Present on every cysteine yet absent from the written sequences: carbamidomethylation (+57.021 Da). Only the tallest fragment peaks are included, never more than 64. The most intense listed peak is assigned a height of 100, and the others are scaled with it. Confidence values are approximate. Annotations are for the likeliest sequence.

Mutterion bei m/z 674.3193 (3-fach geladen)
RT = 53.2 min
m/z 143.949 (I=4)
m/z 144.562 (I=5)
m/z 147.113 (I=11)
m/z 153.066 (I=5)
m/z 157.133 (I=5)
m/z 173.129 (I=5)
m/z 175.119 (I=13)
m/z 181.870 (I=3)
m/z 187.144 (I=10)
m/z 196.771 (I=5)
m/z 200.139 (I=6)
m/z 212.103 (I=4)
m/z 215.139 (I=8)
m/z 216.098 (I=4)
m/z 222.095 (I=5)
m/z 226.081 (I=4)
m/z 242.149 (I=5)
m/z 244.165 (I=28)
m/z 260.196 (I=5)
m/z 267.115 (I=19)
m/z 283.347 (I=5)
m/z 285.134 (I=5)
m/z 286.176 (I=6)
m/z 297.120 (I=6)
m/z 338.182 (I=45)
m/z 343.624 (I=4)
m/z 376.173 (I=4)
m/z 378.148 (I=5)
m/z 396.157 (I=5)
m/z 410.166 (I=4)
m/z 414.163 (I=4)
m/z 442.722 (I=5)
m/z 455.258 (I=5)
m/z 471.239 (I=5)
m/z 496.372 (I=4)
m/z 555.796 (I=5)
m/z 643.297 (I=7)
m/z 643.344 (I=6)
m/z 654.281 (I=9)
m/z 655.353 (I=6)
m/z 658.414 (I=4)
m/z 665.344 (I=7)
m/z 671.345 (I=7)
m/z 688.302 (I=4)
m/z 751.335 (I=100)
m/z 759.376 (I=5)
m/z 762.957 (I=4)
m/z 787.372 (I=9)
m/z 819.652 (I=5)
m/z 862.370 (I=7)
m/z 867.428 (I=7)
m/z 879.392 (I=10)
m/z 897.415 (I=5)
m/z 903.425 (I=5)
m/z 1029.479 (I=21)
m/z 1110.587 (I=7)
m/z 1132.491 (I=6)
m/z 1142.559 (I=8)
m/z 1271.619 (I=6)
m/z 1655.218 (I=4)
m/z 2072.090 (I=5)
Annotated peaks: 175.119 y1, 338.182 y2, 654.281 y5, 751.335 y6, 376.173 y6 2+, 879.392 y7, 903.425 y15 2+, 216.098 b3, 688.302 b7, 787.372 b8, 1029.479 b10, 1142.559 b11, 862.370 y7-NH3, 897.415 b9-H2O, 759.376 a8, 212.103 int. PN, 242.149 int. LQ, 285.134 int. FH, 414.163 int. PNSD, 455.258 int. VQNL
Possible sequences:
* GSATSFHVQNLQPNSDYR | 0.99
Calculated mass: 2019.9399 Da; Mass error: -1.9 ppm; Cleavages seen: 9 of 17; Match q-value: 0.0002; Observed mass: 2019.936 Da

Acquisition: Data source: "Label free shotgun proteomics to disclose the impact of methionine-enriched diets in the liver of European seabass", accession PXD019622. Sample source (organism): Dicentrarchus labrax. Sample details: material: liver; time: 85 days of feeding. Proteins were proteolysed with trypsin. The instrument was Q Exactive.